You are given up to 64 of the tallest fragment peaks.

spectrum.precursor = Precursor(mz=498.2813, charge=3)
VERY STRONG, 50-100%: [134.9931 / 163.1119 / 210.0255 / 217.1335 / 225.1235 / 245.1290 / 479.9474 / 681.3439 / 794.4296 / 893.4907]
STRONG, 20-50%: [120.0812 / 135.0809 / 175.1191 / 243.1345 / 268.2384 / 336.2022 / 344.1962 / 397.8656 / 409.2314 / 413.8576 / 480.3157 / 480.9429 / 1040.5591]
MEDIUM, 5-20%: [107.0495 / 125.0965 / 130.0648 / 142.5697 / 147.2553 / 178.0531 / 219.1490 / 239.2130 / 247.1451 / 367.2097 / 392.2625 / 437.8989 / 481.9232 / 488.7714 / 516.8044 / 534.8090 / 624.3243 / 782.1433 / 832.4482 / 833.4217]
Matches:
1) [Acetyl]-SLLPFVLGNTPHR (confidence 0.99)
Elemental formula: C69H109N19O18; Theoretical neutral mass: 1491.8198 Da; Bonds covered: 8 of 12; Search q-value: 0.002; Observed mass: 1491.822 Da; Residues whose order the peaks leave open: S1-L2, L3-P4, N9-T10, P11-H12
Annotation: 120.0812 (imm F), 175.1191 (y1), 225.1235 (b2-H2O), 243.1345 (b2), 344.1962 (internal PFV), 409.2314 (y3), 624.3243 (y5), 681.3439 (y6), 794.4296 (y7), 893.4907 (y8), 1040.5591 (y9)

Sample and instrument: enzyme=trypsin. MS instrument: Q Exactive | fragmentation: HCD.